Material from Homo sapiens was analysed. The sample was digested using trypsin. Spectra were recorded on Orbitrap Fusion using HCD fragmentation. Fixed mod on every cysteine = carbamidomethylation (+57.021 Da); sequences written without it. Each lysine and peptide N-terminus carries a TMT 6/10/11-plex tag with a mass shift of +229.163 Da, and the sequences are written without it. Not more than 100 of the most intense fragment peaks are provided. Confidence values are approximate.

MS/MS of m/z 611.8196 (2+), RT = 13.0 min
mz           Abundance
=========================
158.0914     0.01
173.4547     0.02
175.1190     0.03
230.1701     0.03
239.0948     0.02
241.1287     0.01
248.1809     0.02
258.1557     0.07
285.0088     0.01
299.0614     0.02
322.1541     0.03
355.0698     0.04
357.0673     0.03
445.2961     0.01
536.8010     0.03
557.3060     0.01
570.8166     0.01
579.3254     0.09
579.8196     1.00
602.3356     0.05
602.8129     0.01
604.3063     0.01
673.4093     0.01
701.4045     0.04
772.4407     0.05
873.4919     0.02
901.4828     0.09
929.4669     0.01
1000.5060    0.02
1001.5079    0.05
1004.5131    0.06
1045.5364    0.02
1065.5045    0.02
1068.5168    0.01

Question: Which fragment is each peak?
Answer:
| m/z | ion |
|---|---|
| 175.12 | y1 |
| 322.15 | y2 |
| 602.34 | b4 |
| 701.40 | b5 |
| 772.44 | b6 |
| 901.48 | b7 |
| 158.09 | y1-NH3 |
| 258.16 | y2-CH4SO |
| 557.31 | y5-CH4SO |
| 445.30 | a3 |
| 673.41 | a5 |
| 873.49 | a7 |
| 579.82 | p-CH4SO^2+ |
| 602.81 | p-H2O^2+ |
| 230.17 | cleaved tag |

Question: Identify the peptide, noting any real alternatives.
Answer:
1) GSVEVAEM[Oxidation]R: 99%